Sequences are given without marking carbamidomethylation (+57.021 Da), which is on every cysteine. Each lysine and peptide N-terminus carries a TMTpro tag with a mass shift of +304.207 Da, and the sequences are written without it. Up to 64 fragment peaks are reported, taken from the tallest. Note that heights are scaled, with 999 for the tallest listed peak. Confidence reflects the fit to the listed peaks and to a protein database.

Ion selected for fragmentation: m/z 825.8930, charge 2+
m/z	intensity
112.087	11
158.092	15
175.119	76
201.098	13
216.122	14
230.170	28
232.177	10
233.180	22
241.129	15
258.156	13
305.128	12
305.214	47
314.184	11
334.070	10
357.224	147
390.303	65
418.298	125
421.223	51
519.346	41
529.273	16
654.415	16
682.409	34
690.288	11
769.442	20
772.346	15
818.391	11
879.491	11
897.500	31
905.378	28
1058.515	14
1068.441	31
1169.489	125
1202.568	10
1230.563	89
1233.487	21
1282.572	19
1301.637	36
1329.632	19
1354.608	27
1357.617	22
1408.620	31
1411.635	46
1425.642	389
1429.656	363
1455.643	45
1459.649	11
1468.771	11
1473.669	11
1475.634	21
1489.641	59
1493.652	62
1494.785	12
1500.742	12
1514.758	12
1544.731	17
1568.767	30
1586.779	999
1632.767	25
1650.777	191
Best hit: ITYSQ[Deamidated]CGDVM[Oxidation]R
ID confidence: very low
Other candidates: none found
Ions assigned: 112.087 Imm-R-NH3; 158.092 y1-NH3; 175.119 y1; 258.156 y2-CH4SO; 305.128 y2-NH3; 305.214 cleaved tag; 357.224 y3-CH4SO; 390.303 a1; 418.298 b1; 421.223 y3; 519.346 b2; 529.273 y5-CH4SO; 654.415 a3; 682.409 b3; 769.442 b4; 905.378 y8-CH4SO; 1058.515 b6; 1068.441 y9-CH4SO; 1169.489 y10-CH4SO; 1202.568 a8; 1230.563 b8; 1233.487 y10; 1301.637 a9; 1329.632 b9; 1459.649 b10-NH3; 1650.777 prec

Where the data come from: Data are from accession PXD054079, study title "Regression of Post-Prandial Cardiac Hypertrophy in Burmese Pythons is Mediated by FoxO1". The sample analysed here came from Python bivittatus. Sample details: material: heart ventricle tissue; mixed: pooled feeding timepoints (TMT multiplex). enzyme=trypsin. Source instrument: Q Exactive HF-X. Fragments with a clear isotope pattern were recalculated as singly charged ions.